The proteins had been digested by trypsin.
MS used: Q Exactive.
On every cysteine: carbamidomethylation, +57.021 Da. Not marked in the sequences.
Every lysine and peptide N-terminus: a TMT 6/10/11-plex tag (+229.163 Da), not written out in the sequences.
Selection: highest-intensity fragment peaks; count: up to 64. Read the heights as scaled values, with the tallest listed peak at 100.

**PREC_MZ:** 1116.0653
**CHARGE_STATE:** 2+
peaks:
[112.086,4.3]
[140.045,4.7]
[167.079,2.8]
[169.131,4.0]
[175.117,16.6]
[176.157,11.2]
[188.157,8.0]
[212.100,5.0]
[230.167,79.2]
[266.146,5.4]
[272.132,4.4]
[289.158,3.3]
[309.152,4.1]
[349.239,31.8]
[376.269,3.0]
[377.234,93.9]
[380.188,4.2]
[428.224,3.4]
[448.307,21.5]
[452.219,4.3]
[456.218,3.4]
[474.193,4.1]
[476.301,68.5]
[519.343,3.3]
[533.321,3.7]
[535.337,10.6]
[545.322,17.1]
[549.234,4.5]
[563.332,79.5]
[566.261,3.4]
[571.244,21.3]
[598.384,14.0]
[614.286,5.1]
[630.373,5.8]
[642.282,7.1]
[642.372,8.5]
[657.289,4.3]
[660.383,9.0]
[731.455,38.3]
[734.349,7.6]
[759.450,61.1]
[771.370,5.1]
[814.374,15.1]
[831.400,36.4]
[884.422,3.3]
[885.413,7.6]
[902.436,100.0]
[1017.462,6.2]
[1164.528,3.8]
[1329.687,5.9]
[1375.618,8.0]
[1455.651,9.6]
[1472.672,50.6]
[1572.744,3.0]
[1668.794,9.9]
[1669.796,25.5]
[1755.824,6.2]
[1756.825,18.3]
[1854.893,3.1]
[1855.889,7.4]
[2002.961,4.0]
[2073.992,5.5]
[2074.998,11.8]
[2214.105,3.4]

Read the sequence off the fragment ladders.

Precursor (2+) at m/z 1116.0653: neutral mass 2230.116 Da.

In the y series, reading runs from the C-terminus and begins at water plus a proton (19.018):
y1 175.117: +156.099 = R
y2 289.158: +114.041 = N
y3 452.219: +163.061 = Y
y4 566.261: +114.042 = N
y6 734.349: +168.088 = a gap consistent with A + P
y7 831.400: +97.051 = P
y8 902.436: +71.036 = A
y9 1017.462: +115.026 = D
y10 1164.528: +147.066 = F
y12 1375.618: +211.090 = a gap consistent with N + P
y13 1472.672: +97.054 = P
y15 1668.794: +196.122 = a gap consistent with P + V
y16 1755.824: +87.030 = S
y17 1854.893: +99.069 = V
Subtract the last y ion from the whole peptide (MH+): 376.23 = F with the terminal +229.16

b series from the N-terminal end, starting value H+ (1.007):
b1 377.234: +376.227 = F with the terminal +229.16
b2 476.301: +99.067 = V
b3 563.332: +87.031 = S
b4 660.383: +97.051 = P
b5 759.450: +99.067 = V
b ion 1329.687: +570.237 = a stretch of undetermined residues

These steps get as far as FVSPVP<gap 211.090>FDAP<gap 168.088>NYNR, leaving the gaps open.

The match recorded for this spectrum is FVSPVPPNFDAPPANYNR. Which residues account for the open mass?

Gap 211.090 -> PN (211.096)
Gap 168.088 -> PA (168.090)
Total: 2230.137 Da calculated, 2230.116 Da from the precursor.

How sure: almost certain
Annotated peaks: y1 (175.117), y2 (289.158), y3 (452.219), y4 (566.261), y6 (734.349), y7 (831.400), y8 (902.436), y9 (1017.462), y10 (1164.528), y12 (1375.618), y13 (1472.672), y15 (1668.794), y16 (1755.824), y17 (1854.893), b1 (377.234), b2 (476.301), b3 (563.332), b4 (660.383), b5 (759.450), b10 (1329.687), y2-NH3 (272.132), y4-NH3 (549.234), y7-NH3 (814.374), y8-NH3 (885.413), y13-NH3 (1455.651), b3-H2O (545.322), b4-H2O (642.372), a1 (349.239), a2 (448.307), a3 (535.337), a5 (731.455), internal PN (212.100), internal APP (266.146), internal PPN (309.152), internal PPAN (380.188), internal PPNF (456.218), internal PNFD (474.193), internal PPNFD (571.244), internal PPNFDA (642.282), internal PPANYN (657.289), imm(R-NH3) (112.086), intact tag (230.167)